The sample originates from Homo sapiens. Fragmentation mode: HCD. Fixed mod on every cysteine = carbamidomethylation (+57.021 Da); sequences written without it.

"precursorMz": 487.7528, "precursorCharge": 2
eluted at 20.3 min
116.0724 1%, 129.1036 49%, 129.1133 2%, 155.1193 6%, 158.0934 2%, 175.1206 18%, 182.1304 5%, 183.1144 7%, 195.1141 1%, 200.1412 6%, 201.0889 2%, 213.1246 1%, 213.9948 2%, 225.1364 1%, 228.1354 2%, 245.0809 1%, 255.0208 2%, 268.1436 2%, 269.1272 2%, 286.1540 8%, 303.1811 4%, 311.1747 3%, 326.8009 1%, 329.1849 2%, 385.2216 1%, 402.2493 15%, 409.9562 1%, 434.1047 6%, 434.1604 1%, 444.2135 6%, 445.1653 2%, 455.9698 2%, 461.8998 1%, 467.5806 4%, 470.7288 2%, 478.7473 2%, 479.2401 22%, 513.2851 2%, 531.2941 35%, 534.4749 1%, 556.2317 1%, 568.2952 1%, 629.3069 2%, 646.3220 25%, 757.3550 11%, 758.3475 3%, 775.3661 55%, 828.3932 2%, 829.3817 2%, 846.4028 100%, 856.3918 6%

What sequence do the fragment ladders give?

Precursor at m/z 487.7528 and 2+, hence neutral mass 973.491 Da.

The y series goes from the C-terminus, and its starting value is water plus a proton (19.018):
y1 175.1206: +156.1028 = R
y2 303.1811: +128.0605 = Q
y3 402.2493: +99.0682 = V
y4 531.2941: +129.0448 = E
y5 646.3220: +115.0279 = D
y6 775.3661: +129.0441 = E
y7 846.4028: +71.0367 = A
Step from the final y ion to the whole peptide (MH+): 128.10 = K

From the N-terminus, the b series, with one proton (1.007) as its origin:
b2 200.1412: +199.1339 = a gap that may be A + K (this step gives no order)
b3 329.1849: +129.0437 = E
b4 444.2135: +115.0286 = D

The peptide matched here is KAEDEVQR; its mass is calculated as 973.483 Da.

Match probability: 0.99
Assigned peaks:
129.1133 immonium R
158.0934 y1-NH3
175.1206 y1
182.1304 b2-H2O
183.1144 b2-NH3
200.1412 b2
201.0889 int(AE)
228.1354 int(VQ)
245.0809 int(ED)
286.1540 y2-NH3
303.1811 y2
311.1747 b3-H2O
329.1849 b3
385.2216 y3-NH3
402.2493 y3
444.2135 b4
478.7473 p-H2O++
479.2401 p-NH3++
513.2851 y4-H2O
531.2941 y4
556.2317 b5-NH3
646.3220 y5
757.3550 y6-H2O
775.3661 y6
828.3932 y7-H2O
829.3817 y7-NH3
846.4028 y7